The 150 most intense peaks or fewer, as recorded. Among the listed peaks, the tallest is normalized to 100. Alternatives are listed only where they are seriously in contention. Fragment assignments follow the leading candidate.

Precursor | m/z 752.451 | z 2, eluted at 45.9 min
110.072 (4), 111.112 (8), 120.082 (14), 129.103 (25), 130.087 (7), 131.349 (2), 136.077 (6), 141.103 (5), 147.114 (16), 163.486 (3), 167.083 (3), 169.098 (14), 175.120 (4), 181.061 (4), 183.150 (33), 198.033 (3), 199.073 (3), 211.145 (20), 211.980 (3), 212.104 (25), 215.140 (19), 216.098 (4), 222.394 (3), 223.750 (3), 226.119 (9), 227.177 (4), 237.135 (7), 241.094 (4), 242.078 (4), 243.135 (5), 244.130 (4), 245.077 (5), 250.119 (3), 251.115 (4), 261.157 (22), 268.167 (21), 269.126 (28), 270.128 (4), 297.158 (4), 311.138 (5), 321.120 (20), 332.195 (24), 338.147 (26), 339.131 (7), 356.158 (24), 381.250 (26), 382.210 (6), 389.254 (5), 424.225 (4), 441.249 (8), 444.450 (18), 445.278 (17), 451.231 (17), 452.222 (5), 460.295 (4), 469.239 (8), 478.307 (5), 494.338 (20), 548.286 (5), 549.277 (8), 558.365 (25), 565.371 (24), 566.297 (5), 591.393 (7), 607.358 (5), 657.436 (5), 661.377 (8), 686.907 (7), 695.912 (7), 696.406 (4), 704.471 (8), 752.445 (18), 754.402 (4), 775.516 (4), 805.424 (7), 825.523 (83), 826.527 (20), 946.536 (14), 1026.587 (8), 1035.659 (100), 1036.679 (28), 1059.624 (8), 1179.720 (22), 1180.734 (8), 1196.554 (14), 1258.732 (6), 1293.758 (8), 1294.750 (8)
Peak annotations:
  129.10 y1-18
  130.09 y1-17
  141.10 int PA-28
  147.11 y1
  169.10 int PA
  183.15 a2
  211.15 b2
  212.10 int PN
  227.18 int LL
  244.13 y2-17
  261.16 y2
  268.17 int PAV
  269.13 int PNG
  270.13 int PNG isotope
  332.20 y3
  356.16 int PNGS
  381.25 int IPAV
  382.21 b4
  441.25 a5
  445.28 y4
  451.23 b5-18
  452.22 b5-17
  469.24 b5
  478.31 int PIPAV
  494.34 int PAVLL
  548.29 b6-18
  549.28 b6-17
  558.37 y5
  565.37 int PAVLLA
  566.30 b6
  657.44 y6
  661.38 b7-18
  686.91 y14-18^2
  695.91 y14^2
  825.52 y8
  826.53 y8 isotope
  946.54 b10
  1035.66 y10
  1059.62 b11
  1179.72 y12
  1180.73 y12 isotope
  1293.76 y13
Best hit: LPNGSPIPAVLLANK (0.99)
Chemical formula: C69H118N18O19; Calculated mass: 1502.8821 Da; Matched intensity: 68%; Cleavages seen: 13 of 14; Protein: Ras-related protein Rab-32 (RAB32, Q13637); Position in protein: 130-144; Order taken from the database: P8-A9

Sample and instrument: Organism of origin: Homo sapiens. The fragments were produced by HCD.